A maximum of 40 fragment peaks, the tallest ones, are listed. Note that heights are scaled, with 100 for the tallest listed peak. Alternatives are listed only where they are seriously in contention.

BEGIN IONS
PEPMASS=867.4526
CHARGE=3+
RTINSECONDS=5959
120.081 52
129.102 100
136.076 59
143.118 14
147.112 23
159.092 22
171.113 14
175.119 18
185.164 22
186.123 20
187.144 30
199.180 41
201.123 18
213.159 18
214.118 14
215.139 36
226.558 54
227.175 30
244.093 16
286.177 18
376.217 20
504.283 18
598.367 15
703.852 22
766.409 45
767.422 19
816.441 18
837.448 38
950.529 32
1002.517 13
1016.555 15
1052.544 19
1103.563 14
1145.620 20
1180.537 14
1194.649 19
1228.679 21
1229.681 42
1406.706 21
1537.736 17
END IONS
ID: LIMEGDPHTVIEAMIIAGYAVGATK, 0.85; other, 0.15
PTMs: none; Chemical formula: C116H190N28O35S2; Theoretical neutral mass: 2599.3390 Da; Mass error: -1.2 ppm; Share of listed intensity explained: 44%; Backbone bonds with an ion: 8 of 24; Neutral mass: 2599.336 Da; Stretches of unproven order: M3-A13, G18-V21, G22-T24
Fragment matches: 129.102 (y1-H2O); 136.076 (immonium Y); 147.112 (y1); 199.180 (a2); 227.175 (b2); 376.217 (y4); 703.852 (b13^2+); 766.409 (y8); 837.448 (y9); 950.529 (y10); 1194.649 (y12); 1406.706 (b13); 1537.736 (b14)

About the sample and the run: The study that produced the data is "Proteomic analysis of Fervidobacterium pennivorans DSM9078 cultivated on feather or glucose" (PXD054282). The sample was prepared from Fervidobacterium pennivorans DSM 9078. The sample: strain: DSM 9078; genome: CP003260. enzyme=trypsin. The mass spectrometer used for acquisition was Orbitrap Exploris 480.